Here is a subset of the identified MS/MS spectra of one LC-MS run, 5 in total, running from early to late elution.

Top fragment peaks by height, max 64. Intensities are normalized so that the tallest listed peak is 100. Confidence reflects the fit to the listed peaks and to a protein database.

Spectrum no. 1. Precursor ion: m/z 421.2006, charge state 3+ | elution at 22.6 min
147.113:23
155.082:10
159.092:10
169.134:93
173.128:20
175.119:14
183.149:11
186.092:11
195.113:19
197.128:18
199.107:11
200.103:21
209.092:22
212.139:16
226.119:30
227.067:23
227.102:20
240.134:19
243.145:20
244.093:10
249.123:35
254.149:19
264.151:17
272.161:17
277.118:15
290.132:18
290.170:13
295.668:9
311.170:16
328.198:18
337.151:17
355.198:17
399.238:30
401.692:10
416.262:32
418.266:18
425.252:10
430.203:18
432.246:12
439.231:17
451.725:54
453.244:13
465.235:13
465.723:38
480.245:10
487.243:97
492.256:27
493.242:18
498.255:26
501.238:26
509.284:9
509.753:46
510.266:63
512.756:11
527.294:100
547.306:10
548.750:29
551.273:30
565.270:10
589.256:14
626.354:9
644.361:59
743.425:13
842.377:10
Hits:
  ENNEMVELQR 85%
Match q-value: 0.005
Stretches of unproven order: E1-N2, N3-E7, L8-Q9
Peak annotations:
147.113:23 (unassigned)
155.082:10 (unassigned)
159.092:10 (unassigned)
169.134:93 (unassigned)
173.128:20 (unassigned)
175.119:14 (y1)
183.149:11 (unassigned)
186.092:11 (unassigned)
195.113:19 (unassigned)
197.128:18 (unassigned)
199.107:11 (unassigned)
200.103:21 (unassigned)
209.092:22 (unassigned)
212.139:16 (unassigned)
226.119:30 (unassigned)
227.067:23 (b2-NH3)
227.102:20 (unassigned)
240.134:19 (unassigned)
243.145:20 (unassigned)
244.093:10 (b2)
249.123:35 (unassigned)
254.149:19 (unassigned)
264.151:17 (y4-H2O++)
272.161:17 (unassigned)
277.118:15 (unassigned)
290.132:18 (unassigned)
290.170:13 (unassigned)
295.668:9 (unassigned)
311.170:16 (unassigned)
328.198:18 (unassigned)
337.151:17 (unassigned)
355.198:17 (unassigned)
399.238:30 (y3-NH3)
401.692:10 (unassigned)
416.262:32 (y3)
418.266:18 (unassigned)
425.252:10 (unassigned)
430.203:18 (unassigned)
432.246:12 (unassigned)
439.231:17 (unassigned)
451.725:54 (unassigned)
453.244:13 (unassigned)
465.235:13 (unassigned)
465.723:38 (unassigned)
480.245:10 (unassigned)
487.243:97 (unassigned)
492.256:27 (unassigned)
493.242:18 (unassigned)
498.255:26 (unassigned)
501.238:26 (y8-NH3++)
509.284:9 (unassigned)
509.753:46 (y8++)
510.266:63 (unassigned)
512.756:11 (unassigned)
527.294:100 (y4-H2O)
547.306:10 (unassigned)
548.750:29 (unassigned)
551.273:30 (unassigned)
565.270:10 (unassigned)
589.256:14 (unassigned)
626.354:9 (unassigned)
644.361:59 (unassigned)
743.425:13 (unassigned)
842.377:10 (unassigned)

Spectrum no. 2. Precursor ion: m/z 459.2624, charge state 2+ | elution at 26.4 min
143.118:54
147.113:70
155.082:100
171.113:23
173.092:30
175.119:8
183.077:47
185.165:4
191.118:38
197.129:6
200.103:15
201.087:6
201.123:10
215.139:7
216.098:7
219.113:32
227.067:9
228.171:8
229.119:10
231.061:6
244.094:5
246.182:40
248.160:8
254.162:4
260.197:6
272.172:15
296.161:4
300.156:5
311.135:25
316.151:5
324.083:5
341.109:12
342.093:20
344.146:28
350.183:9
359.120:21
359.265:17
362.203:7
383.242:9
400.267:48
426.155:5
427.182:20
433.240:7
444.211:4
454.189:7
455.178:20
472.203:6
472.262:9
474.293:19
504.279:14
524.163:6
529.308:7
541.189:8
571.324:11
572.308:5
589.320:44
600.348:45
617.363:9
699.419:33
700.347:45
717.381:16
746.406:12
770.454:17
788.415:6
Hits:
  FAVAEPRK 99%
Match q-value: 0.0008
Stretches of unproven order: P6-R7
Peak annotations:
143.118:54 (unassigned)
147.113:70 (y1)
155.082:100 (unassigned)
171.113:23 (unassigned)
173.092:30 (unassigned)
175.119:8 (unassigned)
183.077:47 (unassigned)
185.165:4 (unassigned)
191.118:38 (a2)
197.129:6 (unassigned)
200.103:15 (unassigned)
201.087:6 (unassigned)
201.123:10 (unassigned)
215.139:7 (unassigned)
216.098:7 (unassigned)
219.113:32 (b2)
227.067:9 (unassigned)
228.171:8 (unassigned)
229.119:10 (unassigned)
231.061:6 (unassigned)
244.094:5 (unassigned)
246.182:40 (unassigned)
248.160:8 (unassigned)
254.162:4 (unassigned)
260.197:6 (unassigned)
272.172:15 (unassigned)
296.161:4 (unassigned)
300.156:5 (unassigned)
311.135:25 (unassigned)
316.151:5 (unassigned)
324.083:5 (unassigned)
341.109:12 (unassigned)
342.093:20 (unassigned)
344.146:28 (unassigned)
350.183:9 (unassigned)
359.120:21 (unassigned)
359.265:17 (unassigned)
362.203:7 (unassigned)
383.242:9 (y3-NH3)
400.267:48 (y3)
426.155:5 (unassigned)
427.182:20 (unassigned)
433.240:7 (unassigned)
444.211:4 (unassigned)
454.189:7 (unassigned)
455.178:20 (unassigned)
472.203:6 (unassigned)
472.262:9 (unassigned)
474.293:19 (unassigned)
504.279:14 (unassigned)
524.163:6 (unassigned)
529.308:7 (y4)
541.189:8 (unassigned)
571.324:11 (unassigned)
572.308:5 (unassigned)
589.320:44 (unassigned)
600.348:45 (y5)
617.363:9 (unassigned)
699.419:33 (y6)
700.347:45 (unassigned)
717.381:16 (unassigned)
746.406:12 (unassigned)
770.454:17 (y7)
788.415:6 (unassigned)
Probable second peptide in the scan: AVELAANTK (2+), giving b2 = 171.11, y2 = 248.16, b3 = 300.16, y3 = 362.20, y4 = 433.24, y5 = 504.28, y6 = 617.36, y7 = 746.41

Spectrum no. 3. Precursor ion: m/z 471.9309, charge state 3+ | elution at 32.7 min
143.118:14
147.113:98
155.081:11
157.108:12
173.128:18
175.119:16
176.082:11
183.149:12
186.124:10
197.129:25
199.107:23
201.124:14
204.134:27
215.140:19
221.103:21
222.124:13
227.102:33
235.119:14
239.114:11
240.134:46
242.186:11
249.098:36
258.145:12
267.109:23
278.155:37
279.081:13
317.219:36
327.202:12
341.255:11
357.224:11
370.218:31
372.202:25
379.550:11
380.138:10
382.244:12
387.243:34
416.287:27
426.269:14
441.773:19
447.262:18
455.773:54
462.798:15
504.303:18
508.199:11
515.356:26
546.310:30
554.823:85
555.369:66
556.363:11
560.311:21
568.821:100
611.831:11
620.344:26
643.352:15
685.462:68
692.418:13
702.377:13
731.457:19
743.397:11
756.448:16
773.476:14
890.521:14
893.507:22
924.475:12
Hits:
  RSLFIRHPEMK 99%
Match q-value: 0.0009
Stretches of unproven order: R1-L3, F4-R6
Peak annotations:
143.118:14 (unassigned)
147.113:98 (y1)
155.081:11 (unassigned)
157.108:12 (unassigned)
173.128:18 (unassigned)
175.119:16 (unassigned)
176.082:11 (unassigned)
183.149:12 (unassigned)
186.124:10 (unassigned)
197.129:25 (unassigned)
199.107:23 (unassigned)
201.124:14 (unassigned)
204.134:27 (unassigned)
215.140:19 (unassigned)
221.103:21 (unassigned)
222.124:13 (unassigned)
227.102:33 (unassigned)
235.119:14 (unassigned)
239.114:11 (unassigned)
240.134:46 (unassigned)
242.186:11 (unassigned)
249.098:36 (unassigned)
258.145:12 (unassigned)
267.109:23 (unassigned)
278.155:37 (y2)
279.081:13 (unassigned)
317.219:36 (unassigned)
327.202:12 (unassigned)
341.255:11 (unassigned)
357.224:11 (b3)
370.218:31 (unassigned)
372.202:25 (unassigned)
379.550:11 (unassigned)
380.138:10 (unassigned)
382.244:12 (unassigned)
387.243:34 (b6++)
416.287:27 (unassigned)
426.269:14 (unassigned)
441.773:19 (unassigned)
447.262:18 (b7-NH3++)
455.773:54 (b7++)
462.798:15 (unassigned)
504.303:18 (b8++)
508.199:11 (unassigned)
515.356:26 (unassigned)
546.310:30 (unassigned)
554.823:85 (unassigned)
555.369:66 (unassigned)
556.363:11 (unassigned)
560.311:21 (b9-NH3++)
568.821:100 (b9++)
611.831:11 (unassigned)
620.344:26 (unassigned)
643.352:15 (unassigned)
685.462:68 (unassigned)
692.418:13 (unassigned)
702.377:13 (unassigned)
731.457:19 (unassigned)
743.397:11 (unassigned)
756.448:16 (b6-NH3)
773.476:14 (b6)
890.521:14 (unassigned)
893.507:22 (b7-NH3)
924.475:12 (unassigned)

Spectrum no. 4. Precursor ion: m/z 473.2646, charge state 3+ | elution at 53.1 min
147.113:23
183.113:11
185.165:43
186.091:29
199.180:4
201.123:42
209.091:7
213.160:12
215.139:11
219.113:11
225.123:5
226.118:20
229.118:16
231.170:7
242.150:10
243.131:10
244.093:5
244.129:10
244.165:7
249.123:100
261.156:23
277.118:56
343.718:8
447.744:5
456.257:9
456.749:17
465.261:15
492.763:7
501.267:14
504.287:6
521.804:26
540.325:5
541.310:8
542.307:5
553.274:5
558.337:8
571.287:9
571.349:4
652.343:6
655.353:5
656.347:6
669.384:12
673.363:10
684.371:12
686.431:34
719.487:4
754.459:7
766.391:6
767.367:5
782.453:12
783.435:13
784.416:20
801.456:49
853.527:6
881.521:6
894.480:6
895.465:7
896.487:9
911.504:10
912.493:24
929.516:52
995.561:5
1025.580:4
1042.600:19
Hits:
  FEVLQDGRLVNK 99%
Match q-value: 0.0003
Stretches of unproven order: F1-E2, G7-V10
Peak annotations:
147.113:23 (y1)
183.113:11 (unassigned)
185.165:43 (internal VL-CO)
186.091:29 (unassigned)
199.180:4 (unassigned)
201.123:42 (internal EV-CO)
209.091:7 (unassigned)
213.160:12 (internal VL)
215.139:11 (unassigned)
219.113:11 (unassigned)
225.123:5 (unassigned)
226.118:20 (unassigned)
229.118:16 (internal EV)
231.170:7 (unassigned)
242.150:10 (internal LQ)
243.131:10 (unassigned)
244.093:5 (internal QD)
244.129:10 (y2-NH3)
244.165:7 (unassigned)
249.123:100 (a2)
261.156:23 (y2)
277.118:56 (b2)
343.718:8 (y6++)
447.744:5 (unassigned)
456.257:9 (y8-H2O++)
456.749:17 (y8-NH3++)
465.261:15 (y8++)
492.763:7 (unassigned)
501.267:14 (unassigned)
504.287:6 (unassigned)
521.804:26 (y9++)
540.325:5 (unassigned)
541.310:8 (unassigned)
542.307:5 (unassigned)
553.274:5 (unassigned)
558.337:8 (unassigned)
571.287:9 (unassigned)
571.349:4 (unassigned)
652.343:6 (unassigned)
655.353:5 (unassigned)
656.347:6 (unassigned)
669.384:12 (unassigned)
673.363:10 (unassigned)
684.371:12 (unassigned)
686.431:34 (y6)
719.487:4 (unassigned)
754.459:7 (unassigned)
766.391:6 (unassigned)
767.367:5 (unassigned)
782.453:12 (unassigned)
783.435:13 (unassigned)
784.416:20 (unassigned)
801.456:49 (y7)
853.527:6 (unassigned)
881.521:6 (unassigned)
894.480:6 (unassigned)
895.465:7 (unassigned)
896.487:9 (unassigned)
911.504:10 (y8-H2O)
912.493:24 (y8-NH3)
929.516:52 (y8)
995.561:5 (unassigned)
1025.580:4 (y9-NH3)
1042.600:19 (y9)

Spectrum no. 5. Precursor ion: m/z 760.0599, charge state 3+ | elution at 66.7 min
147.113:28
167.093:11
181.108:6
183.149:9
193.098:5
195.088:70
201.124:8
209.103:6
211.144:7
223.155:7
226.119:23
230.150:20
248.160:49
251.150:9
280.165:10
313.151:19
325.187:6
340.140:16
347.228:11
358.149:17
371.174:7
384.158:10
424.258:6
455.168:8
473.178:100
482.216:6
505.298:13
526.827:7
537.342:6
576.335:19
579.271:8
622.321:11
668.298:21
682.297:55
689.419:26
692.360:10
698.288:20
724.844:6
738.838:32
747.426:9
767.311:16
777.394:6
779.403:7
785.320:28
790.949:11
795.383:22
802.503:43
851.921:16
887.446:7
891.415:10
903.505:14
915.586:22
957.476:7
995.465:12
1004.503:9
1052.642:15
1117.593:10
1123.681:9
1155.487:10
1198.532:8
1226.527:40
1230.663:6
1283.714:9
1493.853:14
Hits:
  HGYDPQSPLC[Carbamidomethyl]AHIILAGTVTK 99%
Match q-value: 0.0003
Stretches of unproven order: H1-G2, P5-Q6, P8-L9, G17-T18
Peak annotations:
147.113:28 (y1)
167.093:11 (a2)
181.108:6 (internal AH-CO)
183.149:9 (internal PL-CO)
193.098:5 (unassigned)
195.088:70 (b2)
201.124:8 (internal TV)
209.103:6 (internal AH)
211.144:7 (internal PL)
223.155:7 (internal HI-CO)
226.119:23 (internal PQ)
230.150:20 (y2-H2O)
248.160:49 (y2)
251.150:9 (internal HI)
280.165:10 (unassigned)
313.151:19 (internal PQS)
325.187:6 (unassigned)
340.140:16 (b3-H2O)
347.228:11 (y3)
358.149:17 (b3)
371.174:7 (internal PLC[Carbamidomethyl])
384.158:10 (b7-H2O++)
424.258:6 (unassigned)
455.168:8 (b4-H2O)
473.178:100 (b4)
482.216:6 (internal LC[Carbamidomethyl]AH)
505.298:13 (y5)
526.827:7 (y10++)
537.342:6 (unassigned)
576.335:19 (y6)
579.271:8 (internal PLC[Carbamidomethyl]AH)
622.321:11 (unassigned)
668.298:21 (unassigned)
682.297:55 (b12++)
689.419:26 (y7)
692.360:10 (internal PLC[Carbamidomethyl]AHI)
698.288:20 (b6)
724.844:6 (unassigned)
738.838:32 (b13++)
747.426:9 (y14++)
767.311:16 (b7-H2O)
777.394:6 (unassigned)
779.403:7 (unassigned)
785.320:28 (b7)
790.949:11 (y15++)
795.383:22 (b14++)
802.503:43 (y8)
851.921:16 (b15++)
887.446:7 (b16++)
891.415:10 (unassigned)
903.505:14 (y17++)
915.586:22 (y9)
957.476:7 (b18-H2O++)
995.465:12 (b9)
1004.503:9 (unassigned)
1052.642:15 (y10)
1117.593:10 (unassigned)
1123.681:9 (y11)
1155.487:10 (b10)
1198.532:8 (a11)
1226.527:40 (b11)
1230.663:6 (unassigned)
1283.714:9 (y12)
1493.853:14 (y14)

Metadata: The analysed material came from Equus caballus. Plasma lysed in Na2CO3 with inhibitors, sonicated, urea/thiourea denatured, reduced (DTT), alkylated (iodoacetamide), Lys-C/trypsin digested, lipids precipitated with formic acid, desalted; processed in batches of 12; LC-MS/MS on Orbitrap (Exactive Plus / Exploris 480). For digestion, trypsin was used. Fragmentation used: HCD.